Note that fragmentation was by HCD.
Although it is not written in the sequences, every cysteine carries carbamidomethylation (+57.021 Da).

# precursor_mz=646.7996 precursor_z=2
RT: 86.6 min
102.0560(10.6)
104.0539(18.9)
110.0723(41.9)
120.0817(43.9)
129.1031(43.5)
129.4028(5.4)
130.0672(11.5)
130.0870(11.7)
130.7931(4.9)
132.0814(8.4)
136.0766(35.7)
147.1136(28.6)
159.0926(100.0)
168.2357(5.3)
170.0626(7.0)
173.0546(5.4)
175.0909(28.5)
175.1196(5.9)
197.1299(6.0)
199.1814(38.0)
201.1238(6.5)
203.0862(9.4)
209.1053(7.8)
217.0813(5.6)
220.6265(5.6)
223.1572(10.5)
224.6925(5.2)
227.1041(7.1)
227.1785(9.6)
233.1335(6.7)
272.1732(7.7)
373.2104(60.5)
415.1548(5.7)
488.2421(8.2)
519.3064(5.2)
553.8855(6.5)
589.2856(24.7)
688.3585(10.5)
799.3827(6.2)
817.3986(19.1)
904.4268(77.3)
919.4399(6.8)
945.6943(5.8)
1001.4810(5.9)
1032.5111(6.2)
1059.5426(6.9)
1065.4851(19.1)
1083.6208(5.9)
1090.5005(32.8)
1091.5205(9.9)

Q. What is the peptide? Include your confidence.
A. MAWSEVTDPEK
How sure: 0.99

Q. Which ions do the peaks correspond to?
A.
- immonium E, 102.0560
- immonium M, 104.0539
- y1-18, 129.1031
- y1-17, 130.0870
- y1, 147.1136
- immonium W, 159.0926
- a2, 175.0909
- int VT, 201.1238
- b2, 203.0862
- int SE, 217.0813
- int PE, 227.1041
- y3, 373.2104
- y4, 488.2421
- y5, 589.2856
- y6, 688.3585
- y7-18, 799.3827
- y7, 817.3986
- y8, 904.4268

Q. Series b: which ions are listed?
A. b2.

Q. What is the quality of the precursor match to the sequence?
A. The expected m/z is 646.7950, making the error +7.1 ppm.

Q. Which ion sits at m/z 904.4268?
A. m/z 904.4268 is identified as y8, representing the last 8 residues (SEVTDPEK), charge 1+.